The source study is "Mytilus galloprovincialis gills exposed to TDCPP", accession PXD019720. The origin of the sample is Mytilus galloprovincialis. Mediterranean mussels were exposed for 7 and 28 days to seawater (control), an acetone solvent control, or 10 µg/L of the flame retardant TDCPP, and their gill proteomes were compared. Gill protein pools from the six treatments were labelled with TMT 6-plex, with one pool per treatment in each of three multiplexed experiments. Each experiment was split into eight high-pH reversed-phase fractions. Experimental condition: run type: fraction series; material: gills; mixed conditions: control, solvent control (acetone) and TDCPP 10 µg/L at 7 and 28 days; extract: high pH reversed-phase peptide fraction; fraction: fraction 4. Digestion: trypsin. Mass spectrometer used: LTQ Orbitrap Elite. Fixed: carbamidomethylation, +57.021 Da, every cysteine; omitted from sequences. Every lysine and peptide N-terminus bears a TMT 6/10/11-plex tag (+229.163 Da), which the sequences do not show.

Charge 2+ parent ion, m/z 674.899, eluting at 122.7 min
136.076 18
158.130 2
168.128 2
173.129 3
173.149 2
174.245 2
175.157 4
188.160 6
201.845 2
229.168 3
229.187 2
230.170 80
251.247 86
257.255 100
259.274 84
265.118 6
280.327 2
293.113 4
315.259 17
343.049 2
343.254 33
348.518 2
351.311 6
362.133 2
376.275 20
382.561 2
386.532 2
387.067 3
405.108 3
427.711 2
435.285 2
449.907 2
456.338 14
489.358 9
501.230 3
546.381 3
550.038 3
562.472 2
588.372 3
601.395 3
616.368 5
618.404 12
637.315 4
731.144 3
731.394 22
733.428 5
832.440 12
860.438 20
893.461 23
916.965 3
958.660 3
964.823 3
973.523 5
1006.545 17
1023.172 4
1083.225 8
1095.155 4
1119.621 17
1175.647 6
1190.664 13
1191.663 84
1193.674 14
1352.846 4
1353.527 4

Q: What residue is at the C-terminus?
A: Lysine, symbol K.

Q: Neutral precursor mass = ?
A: Taking the proton mass 1.00728 off the m/z and then multiplying by 2 gives 1347.783 Da.

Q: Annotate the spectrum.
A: 376.275 y1 +K, 489.358 y2 +L, 618.404 y3 +E, 733.428 y4 +D, 893.461 y5 +C, 1006.545 y6 +I, 343.254 b1 +L, 456.338 b2 +I, 616.368 b3 +C, 731.394 b4 +D, 860.438 b5 +E, 973.523 b6 +L, 315.259 a1, 588.372 a3, 832.440 a5, 405.108 internal CDE, 230.170 tag ion

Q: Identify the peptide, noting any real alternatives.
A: LICDELK, probability 0.98

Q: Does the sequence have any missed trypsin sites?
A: None.